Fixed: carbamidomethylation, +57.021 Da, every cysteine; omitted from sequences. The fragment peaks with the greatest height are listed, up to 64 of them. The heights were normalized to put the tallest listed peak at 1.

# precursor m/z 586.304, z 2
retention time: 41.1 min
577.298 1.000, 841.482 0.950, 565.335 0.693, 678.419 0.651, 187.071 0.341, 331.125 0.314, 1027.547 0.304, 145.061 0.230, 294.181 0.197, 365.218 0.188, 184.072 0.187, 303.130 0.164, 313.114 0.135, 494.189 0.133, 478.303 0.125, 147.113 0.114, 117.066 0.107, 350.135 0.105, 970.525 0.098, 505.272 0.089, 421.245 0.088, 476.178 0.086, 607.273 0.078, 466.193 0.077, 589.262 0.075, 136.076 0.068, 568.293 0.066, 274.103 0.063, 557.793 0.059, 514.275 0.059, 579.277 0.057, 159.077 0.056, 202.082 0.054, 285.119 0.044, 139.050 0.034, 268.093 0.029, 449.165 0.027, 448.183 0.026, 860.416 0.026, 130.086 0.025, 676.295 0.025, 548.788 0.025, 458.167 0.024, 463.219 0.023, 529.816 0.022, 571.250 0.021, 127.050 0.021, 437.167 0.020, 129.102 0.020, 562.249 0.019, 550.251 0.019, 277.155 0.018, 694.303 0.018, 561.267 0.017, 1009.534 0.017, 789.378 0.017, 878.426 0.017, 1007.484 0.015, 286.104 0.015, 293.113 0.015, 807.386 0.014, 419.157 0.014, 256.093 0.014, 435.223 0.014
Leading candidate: GSGEYLSLAFK - 99%
Modified residues: none; Molecular formula: C54H82N12O17; Residues the ladder does not order: none
Peaks accounted for: {"147.113": "y1+", "294.181": "y2+", "365.218": "y3+", "478.303": "y4+", "565.335": "y5+", "678.419": "y6+", "841.482": "y7+", "421.245": "y7++", "970.525": "y8+", "1027.547": "y9+", "514.275": "y9++", "557.793": "y10++", "145.061": "b2+", "202.082": "b3+", "331.125": "b4+", "494.189": "b5+", "607.273": "b6+", "694.303": "b7+", "807.386": "b8+", "878.426": "b9+", "129.102": "y1-H2O+", "130.086": "y1-NH3+", "277.155": "y2-NH3+", "1009.534": "y9-H2O+", "505.272": "y9-H2O++", "548.788": "y10-H2O++", "127.050": "b2-H2O+", "184.072": "b3-H2O+", "313.114": "b4-H2O+", "476.178": "b5-H2O+", "589.262": "b6-H2O+", "676.295": "b7-H2O+", "789.378": "b8-H2O+", "860.416": "b9-H2O+", "1007.484": "b10-H2O+", "117.066": "a2+", "303.130": "a4+", "466.193": "a5+", "579.277": "a6+", "577.298": "parent-H2O++", "159.077": "int(GE-CO)", "187.071": "int(GE)", "256.093": "int(SGE-H2O)", "274.103": "int(SGE)", "293.113": "int(EY)", "350.135": "int(GEY)", "437.167": "int(SGEY)", "463.219": "int(GEYL)", "136.076": "imm(Y)"}

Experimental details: Sample details: run type: standard. The fragments were produced by HCD. Sample: chemically synthesised peptides.